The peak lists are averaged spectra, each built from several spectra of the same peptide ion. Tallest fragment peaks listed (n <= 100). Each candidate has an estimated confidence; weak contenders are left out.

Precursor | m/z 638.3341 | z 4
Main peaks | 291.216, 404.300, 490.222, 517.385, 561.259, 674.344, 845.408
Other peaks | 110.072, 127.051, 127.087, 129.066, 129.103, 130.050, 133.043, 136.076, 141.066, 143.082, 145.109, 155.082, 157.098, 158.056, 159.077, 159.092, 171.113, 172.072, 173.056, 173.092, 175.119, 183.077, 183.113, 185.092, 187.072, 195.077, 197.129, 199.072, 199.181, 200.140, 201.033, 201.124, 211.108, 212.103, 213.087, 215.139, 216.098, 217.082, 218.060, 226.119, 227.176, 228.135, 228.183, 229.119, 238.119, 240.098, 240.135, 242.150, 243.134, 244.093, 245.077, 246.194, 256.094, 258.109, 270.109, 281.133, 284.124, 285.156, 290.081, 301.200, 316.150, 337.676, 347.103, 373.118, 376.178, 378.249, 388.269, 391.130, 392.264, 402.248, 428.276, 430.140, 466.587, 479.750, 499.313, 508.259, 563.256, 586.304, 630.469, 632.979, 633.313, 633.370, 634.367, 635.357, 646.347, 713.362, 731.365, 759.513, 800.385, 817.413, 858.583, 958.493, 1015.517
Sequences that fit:
#1 [iTRAQ4plex]-AC[Carbamidomethyl]NALGNIGC[Carbamidomethyl]ETASEVELLIK[iTRAQ4plex] - 99%
Mods: an iTRAQ 4-plex tag on the N-terminus, carbamidomethylation on C2, carbamidomethylation on C10 and an iTRAQ 4-plex tag on K21 | Chemical formula: C102[13C]6H184N28[15N]2O36S2 | Calculated mass: 2549.3073 Da | Matched intensity: 68% | Cleavages seen: 14 of 20 | Order taken from the database: A1-C2, C10-E15
Peaks accounted for:
imm C(cam): 133.043
internal-AS-H2O: 141.066
cleaved tag: 145.109
internal-TA-H2O: 155.082
internal-AS: 159.077
internal-LG: 171.113
internal-GN: 172.072
internal-TA: 173.092
internal-SE-H2O: 199.072
internal-LL-CO: 199.181
internal-NI-CO: 200.140
internal-EV-CO: 201.124
internal-EV-H2O: 211.108
internal-EL-CO: 215.139
internal-SE: 217.082
internal-GC[Carbamidomethyl]: 218.060
internal-LL: 227.176
internal-NI: 228.135
internal-EV: 229.119
internal-ALG: 242.150
internal-EL: 243.134
internal-LGN: 285.156
internal-C[Carbamidomethyl]E: 290.081
y1: 291.216
internal-SEV: 316.150
internal-GC[Carbamidomethyl]E: 347.103
internal-C[Carbamidomethyl]ET-H2O: 373.118
b2: 376.178
internal-C[Carbamidomethyl]ET: 391.130
y2: 404.300
b3: 490.222
y3: 517.385
b4: 561.259
y4: 630.469
a5: 646.347
b5: 674.344
b6: 731.365
y5: 759.513
a7: 817.413
b7: 845.408
y6: 858.583
b8: 958.493
b9: 1015.517

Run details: Biological source: Plasmodium falciparum. Note that fragmentation was by HCD.